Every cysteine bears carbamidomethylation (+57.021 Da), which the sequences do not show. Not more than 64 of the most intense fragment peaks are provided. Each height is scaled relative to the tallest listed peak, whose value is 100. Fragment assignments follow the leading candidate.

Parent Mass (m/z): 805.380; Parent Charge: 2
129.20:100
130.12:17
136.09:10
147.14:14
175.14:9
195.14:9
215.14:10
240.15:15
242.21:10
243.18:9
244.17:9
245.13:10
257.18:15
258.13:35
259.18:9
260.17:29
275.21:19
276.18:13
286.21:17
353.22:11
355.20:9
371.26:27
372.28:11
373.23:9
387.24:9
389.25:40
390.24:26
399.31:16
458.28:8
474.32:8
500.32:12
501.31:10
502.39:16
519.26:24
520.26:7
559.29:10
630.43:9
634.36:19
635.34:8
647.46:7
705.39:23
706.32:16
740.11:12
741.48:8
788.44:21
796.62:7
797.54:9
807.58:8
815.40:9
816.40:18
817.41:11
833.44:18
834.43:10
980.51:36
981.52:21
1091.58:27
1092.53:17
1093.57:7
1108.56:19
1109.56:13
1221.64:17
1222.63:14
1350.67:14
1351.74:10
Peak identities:
ion	m/z
y1 +K	147.14
y2 +Q	275.21
y3 +D	390.24
y4 +E	519.26
y5 +D	634.36
y6 +A	705.39
y6++	353.22
y7 +Q	833.44
y8 +F	980.51
y9 +Q	1108.56
y10 +I	1221.64
y11 +E	1350.67
y12++ +K	740.11
b2 +MK	260.17
b3 +E	389.25
b4 +I	502.39
b5 +Q	630.43
b9	1091.58
y1-H2O	129.20
y2-H2O	257.18
y2-NH3	258.13
y7-H2O	815.40
y7-NH3	816.40
b2-H2O	242.21
b3-H2O	371.26
a4	474.32
precursor-H2O++	796.62
y4 M+1	520.26
y5 M+1	635.34
y7-NH3 M+1	817.41
y7 M+1	834.43
y8 M+1	981.52
b9 M+1	1092.53
y9 M+1	1109.56
y10 M+1	1222.63
y11 M+1	1351.74
Candidate sequences:
* MKEIQFQADEDQK (secure, 99%)
PTMs: none | Molecular formula: C68H108N18O25S | Calculated mass: 1608.7454 Da | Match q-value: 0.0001 | Observed mass: 1608.745 Da

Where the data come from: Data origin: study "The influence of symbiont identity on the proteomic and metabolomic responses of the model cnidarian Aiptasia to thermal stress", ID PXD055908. The analysed material came from Exaiptasia diaphana. Sample details: material: host tissue fraction (symbionts removed). Cleavage enzyme: trypsin. These are HCD spectra acquired on Orbitrap Fusion Lumos. Expect fragment mass errors of up to 0.5 m/z.